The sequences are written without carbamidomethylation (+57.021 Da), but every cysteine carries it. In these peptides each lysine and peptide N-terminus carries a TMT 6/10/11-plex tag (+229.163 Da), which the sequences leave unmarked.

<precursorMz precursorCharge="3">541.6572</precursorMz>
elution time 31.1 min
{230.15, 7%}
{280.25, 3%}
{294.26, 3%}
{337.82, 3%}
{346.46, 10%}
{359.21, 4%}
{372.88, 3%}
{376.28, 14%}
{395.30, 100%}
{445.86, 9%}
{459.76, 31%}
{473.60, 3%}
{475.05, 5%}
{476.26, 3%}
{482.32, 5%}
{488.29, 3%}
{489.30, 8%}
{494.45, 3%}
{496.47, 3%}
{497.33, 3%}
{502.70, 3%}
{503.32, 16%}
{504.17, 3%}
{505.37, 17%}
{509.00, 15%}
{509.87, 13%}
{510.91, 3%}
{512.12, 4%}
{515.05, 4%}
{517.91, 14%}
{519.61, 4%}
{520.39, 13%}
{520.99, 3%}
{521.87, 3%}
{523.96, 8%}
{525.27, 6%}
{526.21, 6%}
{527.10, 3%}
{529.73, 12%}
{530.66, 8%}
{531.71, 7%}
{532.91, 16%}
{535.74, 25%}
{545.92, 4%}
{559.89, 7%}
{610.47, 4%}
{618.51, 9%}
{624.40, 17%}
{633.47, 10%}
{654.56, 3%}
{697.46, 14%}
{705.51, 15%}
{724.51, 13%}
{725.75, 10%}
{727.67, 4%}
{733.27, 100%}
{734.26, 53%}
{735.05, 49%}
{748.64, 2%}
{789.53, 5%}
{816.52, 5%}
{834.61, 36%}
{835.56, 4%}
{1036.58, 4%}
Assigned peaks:
y1	376.28
y2	505.37
y3	618.51
y4	705.51
y5	834.61
y7	1036.58
b1 2+	294.26
b2 2+	337.82
b3	789.53
b3 2+	395.30
b4 2+	459.76
b5 2+	503.32
b6 2+	559.89
b7 2+	624.40
y5-H2O	816.52
precursor-H2O 3+	535.74
y5 isotope	835.56
Assignment: KSDESLEK
ID confidence: very high
Mods: only the fixed ones
Molecular formula: C62[13C]12H126N13[15N]3O23
Theoretical neutral mass: 1621.9495 Da
Precursor mass error: +0.1 ppm
Backbone bonds with an ion: 7 of 7
From protein: Chromodomain-helicase-DNA-binding protein 7 (CHD7, Q9P2D1)
Position in protein: 2006-2013
Taxon: Homo sapiens
Precursor neutral mass: 1621.950 Da

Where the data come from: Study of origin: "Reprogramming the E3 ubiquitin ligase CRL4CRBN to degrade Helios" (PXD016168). The material is from Homo sapiens. Conditions of this sample: run type: fraction series; strain: Jurkat; material: cells; health: T-cell acute lymphoblastic leukemia cell line; time: 4 hours; tmt channels: vehicle (DMSO) x3, ALV1 1 µM, ALV2 1 µM; fraction: 19. Proteolysis was carried out with trypsin. Fragmentation: CID; instrument: Orbitrap Fusion Lumos. Fragment tolerance: 0.5 m/z.